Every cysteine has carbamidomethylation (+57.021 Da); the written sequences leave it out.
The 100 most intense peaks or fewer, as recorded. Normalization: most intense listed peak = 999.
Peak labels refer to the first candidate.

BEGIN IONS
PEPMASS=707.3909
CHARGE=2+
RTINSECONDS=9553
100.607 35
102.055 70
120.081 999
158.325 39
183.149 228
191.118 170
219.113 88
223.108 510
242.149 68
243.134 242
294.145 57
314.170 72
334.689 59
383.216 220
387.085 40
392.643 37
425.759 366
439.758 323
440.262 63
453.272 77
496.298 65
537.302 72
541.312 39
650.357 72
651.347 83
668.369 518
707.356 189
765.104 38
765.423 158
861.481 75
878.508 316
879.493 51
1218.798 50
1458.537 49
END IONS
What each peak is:
* 223.108 = y2
* 294.145 = y3
* 242.149 = b2
* 668.369 = b6
* 765.423 = b7
* 878.508 = b8
* 537.302 = b5-NH3
* 650.357 = b6-H2O
* 651.347 = b6-NH3
* 861.481 = b8-NH3
* 191.118 = internal AF-CO
* 219.113 = internal AF
* 243.134 = internal LE
* 314.170 = internal LEA
* 453.272 = internal PILE
* 102.055 = imm. E
* 120.081 = imm. F
Match: QLLQANPILEAFG
Confidence: 80%
Close rivals: QIIQANPLLEAFG [20%]

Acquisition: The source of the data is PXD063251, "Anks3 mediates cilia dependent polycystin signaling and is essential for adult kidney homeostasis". Derived from Mus musculus. Experimental condition: strain: Pkd1 flox/flox; Pax8rtTA; TetOCre; material: primary kidney cell culture; extract: anti-Anks3 immunoprecipitate, 75 kDa gel band. Protein digestion was performed with trypsin. The instrument used was Q Exactive Plus.